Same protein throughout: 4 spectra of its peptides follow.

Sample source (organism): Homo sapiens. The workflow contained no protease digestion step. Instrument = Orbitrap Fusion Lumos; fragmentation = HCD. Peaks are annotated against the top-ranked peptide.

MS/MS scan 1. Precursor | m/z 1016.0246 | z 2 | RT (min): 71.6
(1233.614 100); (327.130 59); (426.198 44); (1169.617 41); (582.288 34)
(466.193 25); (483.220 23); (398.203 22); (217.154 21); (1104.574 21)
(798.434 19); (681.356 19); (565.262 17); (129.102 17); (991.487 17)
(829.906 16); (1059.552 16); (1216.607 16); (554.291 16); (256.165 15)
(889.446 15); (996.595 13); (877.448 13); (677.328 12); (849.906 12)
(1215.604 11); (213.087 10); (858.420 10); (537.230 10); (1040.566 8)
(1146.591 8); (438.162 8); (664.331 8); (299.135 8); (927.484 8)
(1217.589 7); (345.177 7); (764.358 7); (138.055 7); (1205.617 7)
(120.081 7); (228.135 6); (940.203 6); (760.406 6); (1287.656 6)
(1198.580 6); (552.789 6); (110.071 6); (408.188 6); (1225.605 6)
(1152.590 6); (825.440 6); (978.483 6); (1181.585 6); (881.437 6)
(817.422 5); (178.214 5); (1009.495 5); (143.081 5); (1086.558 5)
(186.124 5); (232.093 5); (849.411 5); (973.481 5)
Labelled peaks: {"y2 +VV": 217.154, "y8": 798.434, "y9 +E": 927.484, "y10 +L": 1040.566, "b3 +SSG": 232.093, "b4 +L": 345.177, "b7 +KGM(ox)": 677.328, "b8 +S": 764.358, "b9 +L": 877.448, "b10 +N": 991.487, "b11 +L": 1104.574, "b11++": 552.789, "b12 +E": 1233.614, "b16++": 829.906, "b17++ +G": 858.420, "b10-H2O": 973.481, "b11-H2O": 1086.558, "b12-CH4SO": 1169.617, "b12-H2O": 1215.604, "b17-H2O++": 849.411, "b17-NH3++": 849.906, "a12": 1205.617, "internal-VGV": 256.165, "internal-PDN": 327.130, "internal-PDNV": 426.198, "internal-PDNVG": 483.220, "internal-PDNVGV": 582.288, "b12-H2O isotope": 1216.607}
Proposed peptide: SSGLKGM(ox)SLNLEPDNVGVVV, firm

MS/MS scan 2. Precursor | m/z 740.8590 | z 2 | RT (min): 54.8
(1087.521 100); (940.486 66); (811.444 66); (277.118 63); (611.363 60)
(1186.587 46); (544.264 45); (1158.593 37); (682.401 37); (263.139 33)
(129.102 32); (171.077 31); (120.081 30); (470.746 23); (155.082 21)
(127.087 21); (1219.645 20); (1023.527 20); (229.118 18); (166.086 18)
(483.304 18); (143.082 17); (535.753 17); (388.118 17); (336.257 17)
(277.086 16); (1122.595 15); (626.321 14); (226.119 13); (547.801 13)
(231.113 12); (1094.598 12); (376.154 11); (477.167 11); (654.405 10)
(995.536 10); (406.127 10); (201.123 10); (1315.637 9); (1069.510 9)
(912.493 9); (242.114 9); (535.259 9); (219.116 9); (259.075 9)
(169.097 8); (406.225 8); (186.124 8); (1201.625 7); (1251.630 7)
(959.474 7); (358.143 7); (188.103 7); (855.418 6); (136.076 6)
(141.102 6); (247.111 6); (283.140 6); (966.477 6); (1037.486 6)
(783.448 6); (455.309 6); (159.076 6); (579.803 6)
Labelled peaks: {"y1 +F": 166.086, "b4": 483.304, "b5 +Q": 611.363, "b6 +A": 682.401, "b7 +E": 811.444, "b7++": 406.225, "b8 +E": 940.486, "b8++": 470.746, "b9 +M(ox)": 1087.521, "b9++": 544.264, "b10 +V": 1186.587, "b11 +E": 1315.637, "y2-H2O": 277.118, "b9-CH4SO": 1023.527, "b9-H2O": 1069.510, "b9-H2O++": 535.259, "b9-NH3++": 535.753, "b10-CH4SO": 1122.595, "b11-CH4SO": 1251.630, "a4": 455.309, "a6": 654.405, "a7": 783.448, "a8": 912.493, "a10": 1158.593, "internal-VE-CO": 201.123, "internal-M(ox)V-CO": 219.116, "internal-VE": 229.118, "internal-M(ox)V": 247.111, "internal-EM(ox)-H2O": 259.075, "internal-EM(ox)": 277.086, "internal-EM(ox)V-H2O": 358.143, "internal-EM(ox)V": 376.154, "internal-EEM(ox)-H2O": 388.118, "internal-EEM(ox)": 406.127, "internal-AEEM(ox)": 477.167, "immonium F": 120.081}
Proposed peptide: LRNVQAEEM(ox)VEF, firm

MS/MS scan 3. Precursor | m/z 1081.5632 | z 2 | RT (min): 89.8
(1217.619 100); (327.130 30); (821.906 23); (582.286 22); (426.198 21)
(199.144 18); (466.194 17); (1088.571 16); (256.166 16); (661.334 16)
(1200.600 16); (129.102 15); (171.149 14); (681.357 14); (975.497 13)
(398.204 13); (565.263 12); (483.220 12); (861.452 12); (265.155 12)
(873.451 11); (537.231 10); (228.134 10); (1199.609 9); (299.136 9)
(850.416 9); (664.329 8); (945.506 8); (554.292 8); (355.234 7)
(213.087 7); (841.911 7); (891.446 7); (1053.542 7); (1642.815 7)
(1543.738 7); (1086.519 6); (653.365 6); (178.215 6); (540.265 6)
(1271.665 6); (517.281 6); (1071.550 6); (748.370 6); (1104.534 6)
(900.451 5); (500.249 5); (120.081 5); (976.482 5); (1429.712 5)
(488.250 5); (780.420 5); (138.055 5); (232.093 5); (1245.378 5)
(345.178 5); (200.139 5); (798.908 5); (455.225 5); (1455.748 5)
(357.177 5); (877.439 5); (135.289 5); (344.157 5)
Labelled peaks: {"y2 +VF": 265.155, "y9": 945.506, "b3 +SSG": 232.093, "b4 +L": 345.178, "b7 +KGM": 661.334, "b8 +S": 748.370, "b9 +L": 861.452, "b10 +N": 975.497, "b10++": 488.250, "b11 +L": 1088.571, "b12 +E": 1217.619, "b14 +PD": 1429.712, "b15 +N": 1543.738, "b16 +V": 1642.815, "b16++": 821.906, "b17++ +G": 850.416, "b11-NH3": 1071.550, "b12-H2O": 1199.609, "b12-NH3": 1200.600, "b17-NH3++": 841.911, "b18-NH3++": 891.446, "internal-VV-CO": 171.149, "internal-VV": 199.144, "internal-LN-CO": 200.139, "internal-PD": 213.087, "internal-LN": 228.134, "internal-VGV": 256.166, "internal-PDN": 327.130, "internal-VGVV": 355.234, "internal-NLE": 357.177, "internal-PDNV": 426.198, "internal-PDNVG": 483.220, "internal-PDNVGV": 582.286, "immonium F": 120.081}
Proposed peptide: SSGLKGMSLNLEPDNVGVVVF, firm

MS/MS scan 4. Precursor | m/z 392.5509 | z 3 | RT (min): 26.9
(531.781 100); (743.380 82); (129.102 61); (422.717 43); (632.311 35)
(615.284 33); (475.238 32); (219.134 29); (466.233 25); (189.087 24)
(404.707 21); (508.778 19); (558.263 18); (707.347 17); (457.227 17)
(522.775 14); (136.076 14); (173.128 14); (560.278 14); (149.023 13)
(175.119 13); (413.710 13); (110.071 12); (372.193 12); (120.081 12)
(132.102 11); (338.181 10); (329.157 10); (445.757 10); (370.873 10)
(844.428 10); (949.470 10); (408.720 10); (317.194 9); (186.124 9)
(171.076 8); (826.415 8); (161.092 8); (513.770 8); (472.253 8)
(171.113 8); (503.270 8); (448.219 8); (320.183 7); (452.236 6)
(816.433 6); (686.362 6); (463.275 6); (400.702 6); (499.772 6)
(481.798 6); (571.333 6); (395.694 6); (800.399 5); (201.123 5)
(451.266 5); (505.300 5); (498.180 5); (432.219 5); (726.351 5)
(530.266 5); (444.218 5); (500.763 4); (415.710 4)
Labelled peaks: {"y1 +I": 132.102, "y2 +S": 219.134, "y3 +T": 320.183, "y5 +GK": 505.300, "y8++ +RQT": 445.757, "y9++ +D": 503.270, "y10++ +G": 531.781, "b2 +IG": 171.113, "b10++": 522.775, "y2-H2O": 201.123, "b10-H2O++": 513.770, "internal-GDR": 329.157}
Proposed peptide: IGDRQTGKTSI, firm
Likely interfering peptide: KDVKFGADARA, 3+, precursor 393.22. Ions: y3 317.194, y4 432.219, y6 560.278, y7 707.347

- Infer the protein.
  ATP synthase F(1) complex subunit alpha, mitochondrial (ATP5F1A, P25705).

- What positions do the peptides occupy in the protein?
  LRNVQAEEMVEF (87-98), SSGLKGMSLNLEPDNVGVVV (99-118), SSGLKGMSLNLEPDNVGVVVF (99-119), IGDRQTGKTSI (211-221).

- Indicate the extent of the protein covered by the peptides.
  The coverage comes to 44 of 553 residues, or 8%.